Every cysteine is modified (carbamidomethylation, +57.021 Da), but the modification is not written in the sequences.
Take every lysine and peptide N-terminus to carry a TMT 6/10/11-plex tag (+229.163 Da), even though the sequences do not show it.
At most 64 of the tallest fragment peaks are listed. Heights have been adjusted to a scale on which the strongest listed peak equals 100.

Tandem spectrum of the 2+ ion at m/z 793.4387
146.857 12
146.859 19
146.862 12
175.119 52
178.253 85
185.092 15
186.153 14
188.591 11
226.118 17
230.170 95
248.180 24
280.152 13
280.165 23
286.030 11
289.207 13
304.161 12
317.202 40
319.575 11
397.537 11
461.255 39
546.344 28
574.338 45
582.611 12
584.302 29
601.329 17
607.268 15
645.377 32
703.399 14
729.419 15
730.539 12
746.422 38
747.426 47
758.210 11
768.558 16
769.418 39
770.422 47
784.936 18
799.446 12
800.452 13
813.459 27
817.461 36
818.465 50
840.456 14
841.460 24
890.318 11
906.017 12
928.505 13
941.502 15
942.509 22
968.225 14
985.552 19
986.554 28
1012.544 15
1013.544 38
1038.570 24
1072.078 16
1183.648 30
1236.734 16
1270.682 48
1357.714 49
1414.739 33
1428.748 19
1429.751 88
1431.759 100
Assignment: SSGLATAPAPSLER (secure)
PTMs: only the fixed ones
Calculated monoisotopic mass: 1584.8674 Da
Precursor mass error: -2.9 ppm
Taxon: Bos taurus
Residues whose order the peaks leave open: S2-G3, P8-A9, P10-L12
Matched peaks: 175.12 y1, 304.16 y2, 601.33 y5, 769.42 y7, 840.46 y8, 941.50 y9, 1012.54 y10, 317.20 b1, 461.26 b3, 574.34 b4, 645.38 b5, 746.42 b6, 817.46 b7, 985.55 b9, 584.30 y5-17, 799.45 b7-18, 289.21 a1, 546.34 a4, 230.17 intact tag

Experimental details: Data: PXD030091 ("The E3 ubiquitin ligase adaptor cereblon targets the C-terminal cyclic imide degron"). The study covers Homo sapiens and Bos taurus. Sample details: material: eye lens; extract: tryptic peptides, high-pH reversed-phase fraction; fraction: 4. The proteins were cleaved with trypsin. Acquisition: HCD on Orbitrap Fusion Lumos.